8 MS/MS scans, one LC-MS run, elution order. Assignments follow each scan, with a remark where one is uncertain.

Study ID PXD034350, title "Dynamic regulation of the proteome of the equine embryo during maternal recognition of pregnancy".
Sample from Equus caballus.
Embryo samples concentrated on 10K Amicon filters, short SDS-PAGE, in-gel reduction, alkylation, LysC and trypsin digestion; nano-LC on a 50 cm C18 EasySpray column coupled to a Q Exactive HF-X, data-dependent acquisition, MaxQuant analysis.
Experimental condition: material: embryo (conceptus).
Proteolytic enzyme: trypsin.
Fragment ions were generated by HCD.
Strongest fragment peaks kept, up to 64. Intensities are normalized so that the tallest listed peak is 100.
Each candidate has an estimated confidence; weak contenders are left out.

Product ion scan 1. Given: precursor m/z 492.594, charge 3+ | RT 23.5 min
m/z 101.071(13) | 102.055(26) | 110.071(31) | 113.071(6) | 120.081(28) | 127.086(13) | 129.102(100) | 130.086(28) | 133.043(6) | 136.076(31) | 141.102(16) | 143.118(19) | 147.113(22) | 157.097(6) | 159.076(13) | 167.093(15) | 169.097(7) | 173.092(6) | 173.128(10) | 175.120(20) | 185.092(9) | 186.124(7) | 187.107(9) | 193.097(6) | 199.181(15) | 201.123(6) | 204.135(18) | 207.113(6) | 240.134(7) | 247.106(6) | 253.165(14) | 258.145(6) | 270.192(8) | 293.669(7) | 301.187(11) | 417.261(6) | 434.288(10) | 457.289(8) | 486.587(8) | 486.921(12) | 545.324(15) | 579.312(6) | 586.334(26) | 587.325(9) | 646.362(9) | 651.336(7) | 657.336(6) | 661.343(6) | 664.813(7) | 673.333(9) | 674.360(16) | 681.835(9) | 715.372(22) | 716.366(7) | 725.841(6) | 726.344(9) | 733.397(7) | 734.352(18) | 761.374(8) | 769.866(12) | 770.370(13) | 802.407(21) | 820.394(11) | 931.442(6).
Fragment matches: no assignments
Likeliest peptide: not identified

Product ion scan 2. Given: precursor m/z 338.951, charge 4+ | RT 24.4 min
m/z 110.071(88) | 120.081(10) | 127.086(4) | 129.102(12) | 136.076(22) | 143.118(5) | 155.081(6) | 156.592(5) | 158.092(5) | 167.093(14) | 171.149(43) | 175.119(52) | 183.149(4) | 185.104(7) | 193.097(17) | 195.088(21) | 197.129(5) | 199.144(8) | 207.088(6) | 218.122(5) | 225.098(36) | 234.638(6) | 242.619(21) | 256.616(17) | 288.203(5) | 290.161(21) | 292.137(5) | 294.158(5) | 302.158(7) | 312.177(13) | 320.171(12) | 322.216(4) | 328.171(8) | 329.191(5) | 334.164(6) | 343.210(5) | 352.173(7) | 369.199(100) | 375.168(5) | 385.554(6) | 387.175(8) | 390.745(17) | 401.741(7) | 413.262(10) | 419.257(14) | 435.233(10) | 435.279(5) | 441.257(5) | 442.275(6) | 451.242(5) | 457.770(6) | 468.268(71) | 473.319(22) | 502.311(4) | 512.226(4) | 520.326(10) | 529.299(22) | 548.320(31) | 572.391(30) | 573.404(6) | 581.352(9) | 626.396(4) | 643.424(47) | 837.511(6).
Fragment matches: no assignments
Likeliest peptide: no reliable match

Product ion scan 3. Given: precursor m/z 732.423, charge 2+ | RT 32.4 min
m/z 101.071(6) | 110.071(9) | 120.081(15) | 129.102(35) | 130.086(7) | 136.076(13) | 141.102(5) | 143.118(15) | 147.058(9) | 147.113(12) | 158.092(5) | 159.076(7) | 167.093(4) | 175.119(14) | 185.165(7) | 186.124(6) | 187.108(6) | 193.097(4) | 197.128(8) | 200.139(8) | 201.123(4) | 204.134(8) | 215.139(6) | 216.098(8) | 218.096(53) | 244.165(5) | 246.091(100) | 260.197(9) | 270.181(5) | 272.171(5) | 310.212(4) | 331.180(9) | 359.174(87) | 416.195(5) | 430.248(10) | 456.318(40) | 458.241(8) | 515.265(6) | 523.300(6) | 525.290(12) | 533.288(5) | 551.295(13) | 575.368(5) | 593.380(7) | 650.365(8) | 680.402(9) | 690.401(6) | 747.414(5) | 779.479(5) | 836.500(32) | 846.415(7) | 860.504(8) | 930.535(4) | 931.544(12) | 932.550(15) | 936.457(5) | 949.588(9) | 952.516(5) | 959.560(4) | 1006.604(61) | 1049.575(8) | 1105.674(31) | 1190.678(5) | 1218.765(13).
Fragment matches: 110.071 [immonium H], 129.102 [y1-H2O], 130.086 [y1-NH3], 147.058 [a1], 147.113 [y1], 187.108 [int VS], 197.128 [int PV], 218.096 [a2], 246.091 [b2], 260.197 [y2], 270.181 [int LVG], 310.212 [int PVL], 331.180 [a3], 359.174 [b3], 430.248 [a4], 456.318 [y4], 458.241 [b4], 515.265 [b5], 593.380 [y5], 650.365 [b13-H2O++], 779.479 [y7], 836.500 [y8], 932.550 [y9-NH3], 949.588 [y9], 1006.604 [y10], 1105.674 [y11], 1218.765 [y12]
Likeliest peptide: [Carbamyl]-MALVGLGVSHPVLK (probable, 85%); or another sequence or form (outside chance, 15%)
Formula: C66H114N18O17S
Bonds covered: 10 of 13

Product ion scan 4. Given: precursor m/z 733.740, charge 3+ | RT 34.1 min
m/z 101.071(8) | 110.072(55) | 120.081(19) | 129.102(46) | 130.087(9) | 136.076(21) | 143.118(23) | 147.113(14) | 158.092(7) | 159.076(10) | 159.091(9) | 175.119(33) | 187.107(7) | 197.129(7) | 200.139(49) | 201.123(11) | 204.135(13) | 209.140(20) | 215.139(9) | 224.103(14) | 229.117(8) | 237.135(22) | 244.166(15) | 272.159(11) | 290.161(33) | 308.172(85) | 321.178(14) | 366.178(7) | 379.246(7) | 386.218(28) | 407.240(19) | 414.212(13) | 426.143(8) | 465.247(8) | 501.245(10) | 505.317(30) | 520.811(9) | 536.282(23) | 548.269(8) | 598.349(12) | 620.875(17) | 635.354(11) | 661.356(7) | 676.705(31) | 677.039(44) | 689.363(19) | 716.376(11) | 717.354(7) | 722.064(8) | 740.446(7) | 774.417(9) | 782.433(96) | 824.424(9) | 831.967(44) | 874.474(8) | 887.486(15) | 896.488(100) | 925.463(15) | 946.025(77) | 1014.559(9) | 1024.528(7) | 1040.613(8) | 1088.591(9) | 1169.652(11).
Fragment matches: 101.071 [immonium Q], 110.072 [immonium H], 143.118 [a2], 158.092 [y1-NH3], 175.119 [y1], 197.129 [int VP], 201.123 [int VE-CO], 209.140 [int HV-CO], 229.117 [int VE], 237.135 [int HV], 290.161 [b3-H2O], 308.172 [b3], 366.178 [int HVE], 379.246 [a4], 407.240 [b4], 465.247 [int HVEV], 505.317 [y9++], 536.282 [b5], 598.349 [y11++], 635.354 [b6], 676.705 [y19+++], 677.039 [y19+++ isotope], 740.446 [y7], 782.433 [y15++], 831.967 [y16++], 874.474 [b9], 887.486 [y17-H2O++], 896.488 [y17++], 946.025 [y18++], 1014.559 [y19++]
Likeliest peptide: GIHVEVPAAEADRLGPLQVAR picked at isotope +1 (secure, 99%)
Formula: C96H160N30O29
Bonds covered: 10 of 20
From protein: Electron transfer flavoprotein subunit beta (ETFB, A0A9L0R4M4)
Residues: 128-148

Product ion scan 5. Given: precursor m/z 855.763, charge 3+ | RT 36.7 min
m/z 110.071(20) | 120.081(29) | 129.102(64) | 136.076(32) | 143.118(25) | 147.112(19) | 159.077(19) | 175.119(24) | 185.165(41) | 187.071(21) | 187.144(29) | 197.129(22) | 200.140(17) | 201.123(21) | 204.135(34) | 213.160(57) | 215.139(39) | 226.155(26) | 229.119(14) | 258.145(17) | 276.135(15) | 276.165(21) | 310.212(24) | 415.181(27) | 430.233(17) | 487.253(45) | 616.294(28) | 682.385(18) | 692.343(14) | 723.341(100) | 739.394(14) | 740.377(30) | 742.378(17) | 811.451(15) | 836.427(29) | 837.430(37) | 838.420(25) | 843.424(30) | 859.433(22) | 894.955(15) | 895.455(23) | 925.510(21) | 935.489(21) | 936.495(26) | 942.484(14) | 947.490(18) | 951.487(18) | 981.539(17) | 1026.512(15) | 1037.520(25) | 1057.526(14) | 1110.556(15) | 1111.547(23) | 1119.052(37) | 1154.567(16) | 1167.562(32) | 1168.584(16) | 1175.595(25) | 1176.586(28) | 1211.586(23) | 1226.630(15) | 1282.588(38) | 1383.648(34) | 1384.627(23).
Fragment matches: no assignments
Likeliest peptide: none found

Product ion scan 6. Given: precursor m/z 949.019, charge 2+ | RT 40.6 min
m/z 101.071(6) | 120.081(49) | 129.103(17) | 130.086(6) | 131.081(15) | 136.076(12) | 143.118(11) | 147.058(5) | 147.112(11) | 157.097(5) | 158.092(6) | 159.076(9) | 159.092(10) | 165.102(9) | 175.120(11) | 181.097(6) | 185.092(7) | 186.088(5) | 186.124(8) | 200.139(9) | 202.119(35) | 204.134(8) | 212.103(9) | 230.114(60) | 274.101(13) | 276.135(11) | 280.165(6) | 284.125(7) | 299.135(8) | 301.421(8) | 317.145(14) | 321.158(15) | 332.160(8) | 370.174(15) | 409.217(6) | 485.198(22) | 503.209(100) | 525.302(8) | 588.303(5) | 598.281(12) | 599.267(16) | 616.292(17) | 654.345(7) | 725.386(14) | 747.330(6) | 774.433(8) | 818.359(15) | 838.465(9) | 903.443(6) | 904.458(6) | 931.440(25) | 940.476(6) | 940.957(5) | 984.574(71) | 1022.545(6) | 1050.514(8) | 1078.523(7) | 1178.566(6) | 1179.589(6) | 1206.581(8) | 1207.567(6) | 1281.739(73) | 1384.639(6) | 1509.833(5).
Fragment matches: 129.103 [y1-H2O], 130.086 [y1-NH3], 131.081 [a1], 147.112 [y1], 159.076 [b1], 202.119 [a2], 212.103 [b2-H2O], 230.114 [b2], 274.101 [int SAD], 299.135 [b3-H2O], 317.145 [b3], 370.174 [b4-H2O], 485.198 [b5-H2O], 503.209 [b5], 525.302 [int PLGSAV], 598.281 [b6-H2O], 616.292 [b6], 774.433 [y8], 984.574 [y10], 1281.739 [y13]
Likeliest peptide: [Carbamidomethyl]-TASADLPTVPLGSAVEAIK (favoured, 75%); or another sequence or form (outside chance, 25%)

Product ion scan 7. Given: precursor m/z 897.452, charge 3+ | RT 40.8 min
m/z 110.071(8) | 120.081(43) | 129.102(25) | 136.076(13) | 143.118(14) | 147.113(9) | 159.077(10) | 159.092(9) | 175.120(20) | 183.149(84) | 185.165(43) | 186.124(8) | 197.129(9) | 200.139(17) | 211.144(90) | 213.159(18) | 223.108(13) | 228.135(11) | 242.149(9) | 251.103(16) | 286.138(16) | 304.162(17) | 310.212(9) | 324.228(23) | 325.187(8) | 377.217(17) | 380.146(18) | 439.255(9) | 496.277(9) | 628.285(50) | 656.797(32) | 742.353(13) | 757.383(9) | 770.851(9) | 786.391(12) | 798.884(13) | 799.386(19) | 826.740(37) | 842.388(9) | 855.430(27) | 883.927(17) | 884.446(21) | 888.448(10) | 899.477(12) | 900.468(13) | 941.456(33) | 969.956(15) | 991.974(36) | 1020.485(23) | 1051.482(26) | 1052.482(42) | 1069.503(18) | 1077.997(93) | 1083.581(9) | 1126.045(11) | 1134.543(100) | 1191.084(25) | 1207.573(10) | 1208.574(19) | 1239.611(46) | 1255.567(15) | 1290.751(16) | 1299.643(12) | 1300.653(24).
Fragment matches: 136.076 [immonium Y], 159.077 [int TG], 175.120 [y1], 183.149 [int PL-CO], 185.165 [a2], 197.129 [int VP], 211.144 [int PL], 213.159 [b2], 286.138 [int D[Carbamidomethyl]I], 310.212 [b3], 324.228 [int PLL], 377.217 [y3], 380.146 [int SEY], 439.255 [int PLLD], 628.285 [y11++], 742.353 [y13++], 798.884 [y14++], 799.386 [y14++ isotope], 826.740 [y22+++], 855.430 [y15++], 941.456 [y16++], 969.956 [y17++], 1020.485 [y18++], 1069.503 [y19-NH3++], 1077.997 [y19++], 1126.045 [y20-NH3++], 1134.543 [y20++], 1191.084 [y21++], 1239.611 [y22++], 1255.567 [y11]
Likeliest peptide: LVPLLDTGD[Carbamidomethyl]IIIDGGNSEYRDTTR (outside chance, 25%); or LVPLLD[Carbamidomethyl]TGDIIIDGGNSEYRDTTR (outside chance, 10%); or another sequence or form (favoured, 65%)
Too few site-determining ions to place the modification firmly.

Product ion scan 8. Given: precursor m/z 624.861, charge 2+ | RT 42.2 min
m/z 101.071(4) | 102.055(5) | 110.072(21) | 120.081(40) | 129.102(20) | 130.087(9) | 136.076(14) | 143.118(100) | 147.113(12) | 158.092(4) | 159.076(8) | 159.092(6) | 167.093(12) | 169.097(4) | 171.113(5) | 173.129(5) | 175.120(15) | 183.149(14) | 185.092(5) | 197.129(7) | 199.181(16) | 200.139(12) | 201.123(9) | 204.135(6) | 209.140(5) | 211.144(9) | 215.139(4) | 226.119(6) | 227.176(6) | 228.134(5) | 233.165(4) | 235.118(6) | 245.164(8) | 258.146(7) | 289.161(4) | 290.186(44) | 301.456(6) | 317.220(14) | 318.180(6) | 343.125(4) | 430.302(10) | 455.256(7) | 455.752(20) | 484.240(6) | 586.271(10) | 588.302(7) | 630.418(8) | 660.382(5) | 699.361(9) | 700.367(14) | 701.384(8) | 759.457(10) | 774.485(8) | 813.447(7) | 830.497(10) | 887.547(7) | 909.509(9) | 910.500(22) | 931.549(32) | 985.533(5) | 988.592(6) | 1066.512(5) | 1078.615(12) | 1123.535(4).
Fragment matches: 102.055 [immonium E], 120.081 [immonium F], 129.102 [y1-H2O], 130.087 [y1-NH3], 143.118 [a1], 147.113 [y1], 171.113 [b1], 173.129 [int SL-CO], 199.181 [int LI-CO], 201.123 [int SL], 227.176 [int LI], 290.186 [a2], 317.220 [y3], 318.180 [b2], 430.302 [y4], 630.418 [y6], 759.457 [y7], 830.497 [y8], 931.549 [y9], 1078.615 [y10]
Likeliest peptide: [Carbamidomethyl]-LFTAESLIGLK (probable, 85%); or another sequence or form (outside chance, 15%)
Formula: C58H97N13O17
Bonds covered: 8 of 10